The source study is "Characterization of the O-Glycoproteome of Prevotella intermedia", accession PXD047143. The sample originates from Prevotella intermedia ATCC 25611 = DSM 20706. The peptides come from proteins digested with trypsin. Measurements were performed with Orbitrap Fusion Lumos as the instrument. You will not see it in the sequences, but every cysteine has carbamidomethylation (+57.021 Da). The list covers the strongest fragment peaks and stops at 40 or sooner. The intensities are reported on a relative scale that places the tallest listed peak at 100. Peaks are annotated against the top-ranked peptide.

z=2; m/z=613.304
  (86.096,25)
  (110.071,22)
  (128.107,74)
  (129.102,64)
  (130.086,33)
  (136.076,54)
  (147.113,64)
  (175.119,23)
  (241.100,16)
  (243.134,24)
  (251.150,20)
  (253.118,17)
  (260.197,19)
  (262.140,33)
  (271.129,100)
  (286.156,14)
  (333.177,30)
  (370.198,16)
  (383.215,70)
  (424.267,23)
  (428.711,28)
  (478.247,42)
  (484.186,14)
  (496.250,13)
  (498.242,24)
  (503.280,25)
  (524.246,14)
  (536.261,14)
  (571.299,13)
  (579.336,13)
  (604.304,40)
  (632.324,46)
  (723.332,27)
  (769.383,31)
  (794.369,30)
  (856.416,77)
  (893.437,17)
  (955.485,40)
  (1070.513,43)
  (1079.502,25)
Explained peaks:
- 147.11: y1
- 262.14: y2
- 333.18: y3
- 503.28: y5
- 632.32: y6
- 769.38: y7
- 856.42: y8
- 428.71: y8++
- 955.49: y9
- 478.25: y9++
- 1070.51: y10
- 271.13: b2
- 370.20: b3
- 723.33: b6
- 794.37: b7
- 893.44: b8
- 1079.50: b10
- 129.10: y1-H2O
- 130.09: y1-NH3
- 253.12: b2-H2O
- 128.11: a1
- 243.13: a2
- 604.30: parent-H2O++
- 86.10: imm L/I
- 110.07: imm H
Match: [+42.0106]-IDVSHEAVADK (likely, 80%)
Observed mass: 1224.593 Da